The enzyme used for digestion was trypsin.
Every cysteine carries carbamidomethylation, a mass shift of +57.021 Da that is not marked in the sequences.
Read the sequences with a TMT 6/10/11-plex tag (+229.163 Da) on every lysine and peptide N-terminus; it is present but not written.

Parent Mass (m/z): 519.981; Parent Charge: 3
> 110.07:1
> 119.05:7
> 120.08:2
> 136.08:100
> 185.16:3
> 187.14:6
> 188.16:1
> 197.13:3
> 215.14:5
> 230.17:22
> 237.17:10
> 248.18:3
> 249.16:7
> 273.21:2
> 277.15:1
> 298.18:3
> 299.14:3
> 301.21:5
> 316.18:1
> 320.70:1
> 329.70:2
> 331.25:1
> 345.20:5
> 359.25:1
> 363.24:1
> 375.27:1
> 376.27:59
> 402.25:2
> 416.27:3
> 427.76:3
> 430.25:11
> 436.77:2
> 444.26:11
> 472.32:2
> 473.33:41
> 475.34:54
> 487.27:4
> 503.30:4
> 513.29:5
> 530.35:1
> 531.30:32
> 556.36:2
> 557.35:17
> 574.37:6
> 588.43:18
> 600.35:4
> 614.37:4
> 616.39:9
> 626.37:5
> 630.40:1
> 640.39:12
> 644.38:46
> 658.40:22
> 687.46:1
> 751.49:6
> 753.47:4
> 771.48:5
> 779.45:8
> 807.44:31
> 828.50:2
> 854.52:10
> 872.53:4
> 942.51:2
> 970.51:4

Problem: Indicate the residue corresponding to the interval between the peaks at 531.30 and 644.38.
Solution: The difference is 113.08, which corresponds to leucine or isoleucine (L/I), residue mass 113.08.

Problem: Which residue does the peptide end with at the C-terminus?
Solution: K = lysine.

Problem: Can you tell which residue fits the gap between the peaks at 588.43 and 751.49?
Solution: The residue mass of tyrosine (Y) is 163.06, which matches the gap of 163.06.

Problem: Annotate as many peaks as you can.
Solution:
- y1 +K, 376.27
- y2 +V, 475.34
- y3 +I, 588.43
- y4 +Y, 751.49
- b1 +A, 301.21
- b2 +E, 430.25
- b3 +T, 531.30
- b4 +L, 644.38
- b5 +Y, 807.44
- b6 +Y, 970.51
- y1-NH3, 359.25
- b3-H2O, 513.29
- b4-H2O, 626.37
- a1, 273.21
- a2, 402.25
- a3, 503.30
- a4, 616.39
- a5, 779.45
- a6, 942.51
- int. TL-CO, 187.14
- int. TL-H2O, 197.13
- int. TL, 215.14
- int. LY-CO, 249.16
- int. LY, 277.15
- immonium Y, 136.08
- whole tag, 230.17

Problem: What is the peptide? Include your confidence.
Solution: AETLYYIVK
Assignment confidence: 0.99

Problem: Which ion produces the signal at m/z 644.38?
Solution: The ion b4 gives the peak at m/z 644.38; it corresponds to the first 4 residues (AETL), charge 1+.

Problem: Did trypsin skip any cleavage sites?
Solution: None.

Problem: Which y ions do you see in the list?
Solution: y1, y2, y3 and y4.